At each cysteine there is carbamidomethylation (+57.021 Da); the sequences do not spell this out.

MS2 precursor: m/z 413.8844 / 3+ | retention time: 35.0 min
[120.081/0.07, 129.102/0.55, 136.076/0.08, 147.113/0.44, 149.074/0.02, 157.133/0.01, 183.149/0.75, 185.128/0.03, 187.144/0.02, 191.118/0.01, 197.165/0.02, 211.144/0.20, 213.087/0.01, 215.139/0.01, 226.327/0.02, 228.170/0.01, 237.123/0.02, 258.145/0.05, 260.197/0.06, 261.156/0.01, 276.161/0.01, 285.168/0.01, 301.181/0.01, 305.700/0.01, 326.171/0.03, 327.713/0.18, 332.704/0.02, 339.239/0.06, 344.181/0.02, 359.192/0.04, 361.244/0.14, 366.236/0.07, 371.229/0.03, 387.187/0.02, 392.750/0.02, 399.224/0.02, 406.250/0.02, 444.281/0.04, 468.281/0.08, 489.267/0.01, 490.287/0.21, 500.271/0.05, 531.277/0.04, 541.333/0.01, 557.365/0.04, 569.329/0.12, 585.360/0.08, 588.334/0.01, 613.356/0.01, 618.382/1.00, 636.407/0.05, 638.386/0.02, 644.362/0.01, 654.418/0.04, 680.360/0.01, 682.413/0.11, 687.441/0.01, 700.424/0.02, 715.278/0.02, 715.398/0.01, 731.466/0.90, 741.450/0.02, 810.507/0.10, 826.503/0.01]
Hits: {"MQTYKVDLNK": "probable"}
Mods: none
Precursor error: -1.2 ppm
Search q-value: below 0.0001
Neutral mass: 1238.631 Da
Residues whose order the peaks leave open: M1-K5, D7-L8
Fragment matches:
- y1, 147.113
- y2, 261.156
- y4, 489.267
- y5, 588.334
- y1-H2O, 129.102
- imm(Y), 136.076

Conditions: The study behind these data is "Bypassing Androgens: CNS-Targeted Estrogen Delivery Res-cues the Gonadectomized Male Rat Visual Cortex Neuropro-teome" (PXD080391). Material from Rattus norvegicus was analysed. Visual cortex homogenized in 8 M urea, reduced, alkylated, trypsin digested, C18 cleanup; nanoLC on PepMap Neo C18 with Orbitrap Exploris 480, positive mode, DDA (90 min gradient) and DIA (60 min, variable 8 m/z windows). The sample: strain: Brown Norway; material: visual cortex; treatment: orchiectomy. The peptides come from proteins digested with trypsin. Instrument of acquisition: Orbitrap Exploris 480.